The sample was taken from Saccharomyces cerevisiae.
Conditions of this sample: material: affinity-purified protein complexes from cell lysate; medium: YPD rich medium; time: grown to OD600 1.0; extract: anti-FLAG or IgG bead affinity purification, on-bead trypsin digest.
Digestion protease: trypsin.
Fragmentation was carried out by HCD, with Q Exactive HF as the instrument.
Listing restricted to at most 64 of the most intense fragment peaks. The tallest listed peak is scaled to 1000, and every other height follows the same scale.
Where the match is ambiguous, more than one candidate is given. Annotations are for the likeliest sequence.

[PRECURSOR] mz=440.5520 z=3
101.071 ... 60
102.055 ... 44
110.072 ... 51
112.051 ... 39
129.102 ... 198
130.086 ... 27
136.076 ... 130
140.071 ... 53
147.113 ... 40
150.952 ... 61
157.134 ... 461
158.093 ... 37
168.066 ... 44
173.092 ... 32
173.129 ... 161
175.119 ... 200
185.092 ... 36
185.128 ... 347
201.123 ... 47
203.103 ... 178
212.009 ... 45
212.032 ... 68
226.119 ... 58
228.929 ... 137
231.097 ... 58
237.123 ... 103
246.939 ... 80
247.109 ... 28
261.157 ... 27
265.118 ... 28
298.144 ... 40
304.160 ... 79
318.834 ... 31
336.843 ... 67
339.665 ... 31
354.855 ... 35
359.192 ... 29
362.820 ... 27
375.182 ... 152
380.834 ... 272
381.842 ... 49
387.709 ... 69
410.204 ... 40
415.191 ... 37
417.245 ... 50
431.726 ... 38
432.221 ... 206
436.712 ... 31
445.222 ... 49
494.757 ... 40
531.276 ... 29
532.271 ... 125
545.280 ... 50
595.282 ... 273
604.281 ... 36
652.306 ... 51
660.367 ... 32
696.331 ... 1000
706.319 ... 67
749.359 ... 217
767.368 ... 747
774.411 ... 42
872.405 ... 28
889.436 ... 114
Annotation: [(175.12, "y1"), (304.16, "y2"), (417.25, "y3"), (532.27, "y4"), (660.37, "y5"), (774.41, "y6"), (387.71, "y6++"), (889.44, "y7"), (445.22, "y7++"), (494.76, "y8++"), (545.28, "y9++"), (231.10, "b2"), (158.09, "y1-NH3"), (872.41, "y7-NH3"), (436.71, "y7-NH3++"), (203.10, "a2"), (102.06, "Imm-E")]
Hits:
1. TETVDNKDIER | 99%
PTMs: none | Calculated mass: 1318.6365 Da | Precursor error: -1.7 ppm | Explained intensity: 17% | Precursor neutral mass: 1318.634 Da | Order not shown by the fragments: T1-E2